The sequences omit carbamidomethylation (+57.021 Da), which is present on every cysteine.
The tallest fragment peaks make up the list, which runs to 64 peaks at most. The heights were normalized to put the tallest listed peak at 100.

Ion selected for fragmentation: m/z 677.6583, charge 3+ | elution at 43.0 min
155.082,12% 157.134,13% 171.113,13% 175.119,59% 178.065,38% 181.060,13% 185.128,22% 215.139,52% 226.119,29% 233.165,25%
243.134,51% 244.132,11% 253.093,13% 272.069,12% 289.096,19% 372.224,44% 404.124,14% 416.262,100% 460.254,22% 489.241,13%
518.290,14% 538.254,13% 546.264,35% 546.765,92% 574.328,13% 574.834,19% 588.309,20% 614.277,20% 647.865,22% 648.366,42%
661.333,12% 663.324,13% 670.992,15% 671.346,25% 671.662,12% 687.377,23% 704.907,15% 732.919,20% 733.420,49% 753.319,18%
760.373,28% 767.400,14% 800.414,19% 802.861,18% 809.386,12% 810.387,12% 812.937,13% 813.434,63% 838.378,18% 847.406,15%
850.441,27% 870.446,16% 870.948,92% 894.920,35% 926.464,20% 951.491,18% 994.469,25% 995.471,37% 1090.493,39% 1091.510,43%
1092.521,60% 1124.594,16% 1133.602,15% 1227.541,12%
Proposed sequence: LELAVYDHGGESPGASWSR
Certainty: near certain, 99%
Modified residues: none; Formula: C89H131N25O30; Calculated monoisotopic mass: 2029.9494 Da; Mass error: +1.8 ppm; Intensity explained: 23%; Bond coverage: 10 of 18; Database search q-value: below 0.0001; Source protein: Possible iron-chelator utilization protein (FRAAL5597, Q0RE81); Species: Frankia alni
Assignments: y_1+ = 175.119, a_2+ = 215.139, PGA internal = 226.119, b_2+ = 243.134, y_12++ = 614.277, y_6+ = 663.324, y_14++ = 753.319, y_7+ = 760.373, y_15++ = 802.861, y_16++ = 838.378, y_8+ = 847.406, y_17++ = 894.920, y_11+ = 1090.493, y_12+ = 1227.541

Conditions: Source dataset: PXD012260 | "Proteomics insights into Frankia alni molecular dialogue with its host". Species sampled: Frankia alni ACN14a. Experimental condition: strain: ACN14a. Cleavage enzyme: trypsin. Which instrument? Q Exactive.